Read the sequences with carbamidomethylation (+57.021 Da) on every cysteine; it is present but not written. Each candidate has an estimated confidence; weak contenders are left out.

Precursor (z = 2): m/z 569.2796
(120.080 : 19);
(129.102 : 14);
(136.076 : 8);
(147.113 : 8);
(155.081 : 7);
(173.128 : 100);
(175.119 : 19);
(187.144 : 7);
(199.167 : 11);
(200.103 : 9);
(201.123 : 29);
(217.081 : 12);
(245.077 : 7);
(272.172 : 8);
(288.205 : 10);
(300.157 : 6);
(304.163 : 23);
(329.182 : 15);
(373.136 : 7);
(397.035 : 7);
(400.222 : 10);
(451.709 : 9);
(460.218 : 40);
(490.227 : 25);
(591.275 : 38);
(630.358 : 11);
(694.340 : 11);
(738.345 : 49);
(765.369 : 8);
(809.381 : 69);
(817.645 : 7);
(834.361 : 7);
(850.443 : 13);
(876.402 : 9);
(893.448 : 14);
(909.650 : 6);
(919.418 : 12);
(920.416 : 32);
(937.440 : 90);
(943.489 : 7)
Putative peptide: TVQAFTGEER
How sure: firm, 99%
Elemental formula: C48H76N14O18 | Theoretical neutral mass: 1136.5462 Da | Precursor mass error: -1.4 ppm | Intensity explained: 72% | Bonds covered: 7 of 9 | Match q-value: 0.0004 | Observed mass: 1136.545 Da | Order taken from the database: T1-V2, G7-E8
Peaks accounted for:
(120.080 : 19) = Imm-F;
(129.102 : 14) = ?;
(136.076 : 8) = ?;
(147.113 : 8) = ?;
(155.081 : 7) = ?;
(173.128 : 100) = a2;
(175.119 : 19) = y1;
(187.144 : 7) = ?;
(199.167 : 11) = ?;
(200.103 : 9) = internal QA;
(201.123 : 29) = b2;
(217.081 : 12) = ?;
(245.077 : 7) = ?;
(272.172 : 8) = ?;
(288.205 : 10) = ?;
(300.157 : 6) = ?;
(304.163 : 23) = y2;
(329.182 : 15) = b3;
(373.136 : 7) = ?;
(397.035 : 7) = ?;
(400.222 : 10) = b4;
(451.709 : 9) = ?;
(460.218 : 40) = y8-H2O++;
(490.227 : 25) = y4;
(591.275 : 38) = y5;
(630.358 : 11) = ?;
(694.340 : 11) = ?;
(738.345 : 49) = y6;
(765.369 : 8) = ?;
(809.381 : 69) = y7;
(817.645 : 7) = ?;
(834.361 : 7) = ?;
(850.443 : 13) = ?;
(876.402 : 9) = ?;
(893.448 : 14) = ?;
(909.650 : 6) = ?;
(919.418 : 12) = ?;
(920.416 : 32) = y8-NH3;
(937.440 : 90) = y8;
(943.489 : 7) = ?

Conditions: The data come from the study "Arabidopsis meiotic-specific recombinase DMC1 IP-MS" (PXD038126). The sample originates from Arabidopsis thaliana. Protease: trypsin. Instrument and fragmentation method: Orbitrap Fusion Lumos, HCD.